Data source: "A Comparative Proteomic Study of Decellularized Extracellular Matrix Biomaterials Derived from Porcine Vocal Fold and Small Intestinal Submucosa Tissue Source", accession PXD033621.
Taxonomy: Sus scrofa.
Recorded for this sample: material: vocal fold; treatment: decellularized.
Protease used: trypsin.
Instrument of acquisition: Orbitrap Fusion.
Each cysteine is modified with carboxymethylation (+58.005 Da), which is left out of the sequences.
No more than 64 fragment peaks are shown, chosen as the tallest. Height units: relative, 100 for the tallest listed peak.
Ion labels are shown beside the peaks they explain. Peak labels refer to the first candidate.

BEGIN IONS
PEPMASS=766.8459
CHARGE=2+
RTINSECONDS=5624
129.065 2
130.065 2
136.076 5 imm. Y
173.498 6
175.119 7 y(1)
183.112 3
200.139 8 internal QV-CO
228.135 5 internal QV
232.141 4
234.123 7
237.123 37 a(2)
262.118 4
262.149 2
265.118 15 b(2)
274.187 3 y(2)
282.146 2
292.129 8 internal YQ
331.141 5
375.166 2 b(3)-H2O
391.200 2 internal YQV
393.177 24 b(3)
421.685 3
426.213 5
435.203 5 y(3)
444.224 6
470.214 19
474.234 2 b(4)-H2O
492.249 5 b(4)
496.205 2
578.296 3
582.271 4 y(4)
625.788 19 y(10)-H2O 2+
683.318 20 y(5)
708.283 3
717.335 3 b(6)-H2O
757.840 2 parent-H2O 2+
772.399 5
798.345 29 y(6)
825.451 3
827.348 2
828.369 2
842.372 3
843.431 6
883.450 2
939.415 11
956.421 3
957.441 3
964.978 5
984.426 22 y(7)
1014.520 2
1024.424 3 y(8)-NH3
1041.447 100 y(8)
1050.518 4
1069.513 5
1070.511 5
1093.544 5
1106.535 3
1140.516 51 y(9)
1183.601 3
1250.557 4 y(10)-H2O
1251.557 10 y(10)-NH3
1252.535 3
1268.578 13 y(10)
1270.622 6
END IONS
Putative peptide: TYQVGWDTFCVR, probability 99%
Molecular formula: C69H97N17O21S
Calculated mass: 1531.6766 Da
Share of listed intensity explained: 71%
Bond coverage: 10 of 11
Taxon: Sus scrofa
Precursor neutral mass: 1531.677 Da
Order taken from the database: T1-Y2